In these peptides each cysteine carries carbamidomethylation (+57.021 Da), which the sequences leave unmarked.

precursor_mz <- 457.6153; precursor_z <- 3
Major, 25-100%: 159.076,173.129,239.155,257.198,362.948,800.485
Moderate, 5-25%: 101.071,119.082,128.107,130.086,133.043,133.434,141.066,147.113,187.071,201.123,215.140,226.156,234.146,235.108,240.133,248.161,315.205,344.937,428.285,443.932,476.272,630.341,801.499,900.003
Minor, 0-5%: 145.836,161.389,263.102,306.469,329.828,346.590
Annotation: {"147.113": "y1", "234.146": "y2", "476.272": "y4", "800.485": "y7", "201.123": "b2", "130.086": "y1-NH3", "173.129": "a2"}
Assignment: TVIEKPKVELSK
Estimated probability: 0.90
PTMs: none | Molecular formula: C62H111N15O19 | Calculated monoisotopic mass: 1369.8181 Da | Explained intensity: 31% | Bonds covered: 5 of 11 | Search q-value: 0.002 | Source protein: Electron transfer flavoprotein subunit alpha (HMPREF9195_00090, A0AA87NNY1) | Residues: 209-220 | Precursor neutral mass: 1369.824 Da

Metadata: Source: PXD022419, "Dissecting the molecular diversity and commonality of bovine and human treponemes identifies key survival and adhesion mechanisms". Recorded for this sample: material: cell pellet. Peptides were generated by digestion with trypsin. The spectra were recorded on Q Exactive.